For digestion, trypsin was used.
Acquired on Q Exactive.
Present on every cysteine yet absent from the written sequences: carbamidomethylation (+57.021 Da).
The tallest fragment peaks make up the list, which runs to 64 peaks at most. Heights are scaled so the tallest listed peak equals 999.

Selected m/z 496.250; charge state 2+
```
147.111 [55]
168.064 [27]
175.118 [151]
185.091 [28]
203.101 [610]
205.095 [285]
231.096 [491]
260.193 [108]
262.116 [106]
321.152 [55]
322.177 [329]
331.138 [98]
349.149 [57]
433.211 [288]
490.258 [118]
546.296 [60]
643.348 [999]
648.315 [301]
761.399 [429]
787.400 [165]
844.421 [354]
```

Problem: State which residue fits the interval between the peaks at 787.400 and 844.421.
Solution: It works out to 57.021, which fits glycine (G) (residue mass 57.021).

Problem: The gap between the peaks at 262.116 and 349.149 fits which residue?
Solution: A residue mass of 87.032, that of serine (S), matches the observed gap of 87.033.

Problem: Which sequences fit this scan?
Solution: FGGSPIGNSR (confident)

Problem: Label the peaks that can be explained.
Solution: 175.118 (y(1)); 433.211 (y(4)); 546.296 (y(5)); 643.348 (y(6)); 322.177 (y(6)^2); 787.400 (y(8)); 844.421 (y(9)); 205.095 (b(2)); 262.116 (b(3)); 349.149 (b(4)); 331.138 (b(4)-H2O); 321.152 (a(4)); 185.091 (int(SP))

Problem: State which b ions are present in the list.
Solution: b2, b3 and b4.

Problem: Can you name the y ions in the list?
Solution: y1, y4, y5, y6, y8 and y9.